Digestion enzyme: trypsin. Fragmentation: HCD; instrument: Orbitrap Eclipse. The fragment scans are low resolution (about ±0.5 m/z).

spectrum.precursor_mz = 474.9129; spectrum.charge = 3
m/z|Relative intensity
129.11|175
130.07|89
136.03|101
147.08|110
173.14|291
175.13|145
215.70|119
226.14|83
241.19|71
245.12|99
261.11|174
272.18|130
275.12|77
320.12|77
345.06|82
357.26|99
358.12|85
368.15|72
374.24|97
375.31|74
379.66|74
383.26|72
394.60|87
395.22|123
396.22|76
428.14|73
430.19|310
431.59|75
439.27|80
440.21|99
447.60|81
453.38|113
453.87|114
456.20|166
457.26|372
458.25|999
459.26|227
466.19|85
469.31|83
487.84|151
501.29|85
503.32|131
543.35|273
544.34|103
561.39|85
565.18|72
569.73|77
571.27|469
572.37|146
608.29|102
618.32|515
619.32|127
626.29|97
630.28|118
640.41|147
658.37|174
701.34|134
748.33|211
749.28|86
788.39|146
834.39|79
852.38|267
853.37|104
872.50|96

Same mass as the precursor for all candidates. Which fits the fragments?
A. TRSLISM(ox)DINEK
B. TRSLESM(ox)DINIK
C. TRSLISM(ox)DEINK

Choice C (TRSLISM(ox)DEINK).

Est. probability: 99%
Interpreted peaks: 147.08 [y1]; 261.11 [y2]; 374.24 [y3]; 503.32 [y4]; 618.32 [y5]; 383.26 [y6^2+]; 852.38 [y7]; 173.14 [b3^2+]; 458.25 [b4]; 571.27 [b5]; 658.37 [b6]; 129.11 [y1-H2O]; 748.33 [y6-NH3]; 834.39 [y7-H2O]; 241.19 [b2-NH3]; 440.21 [b4-H2O]; 640.41 [b6-H2O]; 543.35 [a5]; 459.26 [b4 13C]; 572.37 [b5 13C]; 619.32 [y5 13C]; 749.28 [y6-NH3 13C]; 853.37 [y7 13C]